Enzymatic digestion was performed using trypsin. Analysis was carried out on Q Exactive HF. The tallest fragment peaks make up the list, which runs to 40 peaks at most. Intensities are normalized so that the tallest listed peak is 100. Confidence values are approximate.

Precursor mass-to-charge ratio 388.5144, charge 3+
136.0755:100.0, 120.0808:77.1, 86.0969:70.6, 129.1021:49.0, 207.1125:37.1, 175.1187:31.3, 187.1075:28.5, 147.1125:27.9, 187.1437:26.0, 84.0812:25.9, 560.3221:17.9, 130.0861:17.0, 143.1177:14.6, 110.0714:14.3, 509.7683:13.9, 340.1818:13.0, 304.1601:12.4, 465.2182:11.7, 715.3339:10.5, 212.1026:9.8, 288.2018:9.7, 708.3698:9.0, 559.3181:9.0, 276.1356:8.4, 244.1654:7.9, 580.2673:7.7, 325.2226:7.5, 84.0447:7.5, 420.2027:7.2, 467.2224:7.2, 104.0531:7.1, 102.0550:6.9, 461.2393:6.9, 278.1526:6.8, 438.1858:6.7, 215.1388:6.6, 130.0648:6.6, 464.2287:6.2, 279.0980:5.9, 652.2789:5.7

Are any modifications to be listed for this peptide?
No, none to report.

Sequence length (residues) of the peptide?
9 amino acid residues.

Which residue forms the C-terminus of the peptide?
The residue is lysine (K).

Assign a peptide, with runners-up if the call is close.
AYDVNHWMK (prob. 99%)

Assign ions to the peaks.
immonium K-NH3: 84.0812
immonium M: 104.0531
immonium H: 110.0714
y1-H2O: 129.1021
y1-NH3: 130.0861
immonium Y: 136.0755
y1: 147.1125
a2: 207.1125
y2: 278.1526
int NHW: 438.1858
y3: 464.2287
y7^2+: 465.2182
y5: 715.3339

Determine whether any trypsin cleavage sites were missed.
None were missed.

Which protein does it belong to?
Trehalose-6-phosphate synthase (100120006, A0A7M7IZH9), residues 474 to 482.

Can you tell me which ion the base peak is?
Assignment for m/z 136.0755: immonium Y, i.e. the immonium ion of tyrosine.

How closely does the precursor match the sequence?
Referenced to the computed m/z of 388.5149, the error is -1.4 ppm.